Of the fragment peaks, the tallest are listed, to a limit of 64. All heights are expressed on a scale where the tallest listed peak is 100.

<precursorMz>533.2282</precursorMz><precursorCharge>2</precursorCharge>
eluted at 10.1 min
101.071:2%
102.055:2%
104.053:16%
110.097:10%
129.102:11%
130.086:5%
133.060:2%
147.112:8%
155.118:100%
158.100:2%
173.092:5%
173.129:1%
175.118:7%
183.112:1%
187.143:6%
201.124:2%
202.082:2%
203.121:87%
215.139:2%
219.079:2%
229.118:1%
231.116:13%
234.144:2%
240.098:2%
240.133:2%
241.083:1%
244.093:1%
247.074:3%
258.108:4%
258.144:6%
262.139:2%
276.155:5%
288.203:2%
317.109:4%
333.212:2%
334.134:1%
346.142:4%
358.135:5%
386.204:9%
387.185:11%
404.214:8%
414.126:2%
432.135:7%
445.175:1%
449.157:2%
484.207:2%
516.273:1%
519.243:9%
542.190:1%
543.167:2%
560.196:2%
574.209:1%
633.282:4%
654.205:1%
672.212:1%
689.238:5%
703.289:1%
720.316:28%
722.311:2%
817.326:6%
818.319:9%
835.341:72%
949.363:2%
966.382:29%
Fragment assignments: y1 (147.112); y2 (276.155); y3 (404.214); y4 (519.243); y5 (633.282); y6 (720.316); y7 (835.341); y8 (966.382); b2 (231.116); b3 (346.142); y1-H2O (129.102); y1-NH3 (130.086); y2-H2O (258.144); y3-H2O (386.204); y3-NH3 (387.185); y6-NH3 (703.289); y7-H2O (817.326); y7-NH3 (818.319); y8-NH3 (949.363); a2 (203.121); int(SN) (202.082); int(MD-CO) (219.079); int(QE-H2O) (240.098); int(DQ) (244.093); int(MD) (247.074); int(QE) (258.108); int(DSN) (317.109); int(NDQ) (358.135); int(DSND) (432.135); imm. Q (101.071); imm. E (102.055); imm. M (104.053)
Candidates:
#1 VMDSNDQEK | 99%
Chemical formula: C41H68N12O19S; Theoretical neutral mass: 1064.4444 Da; Precursor error: -2.4 ppm; Intensity explained: 68%; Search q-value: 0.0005; Neutral mass: 1064.442 Da; Stretches of unproven order: none

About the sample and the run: Proteolysis was carried out with trypsin. Source instrument: Q Exactive.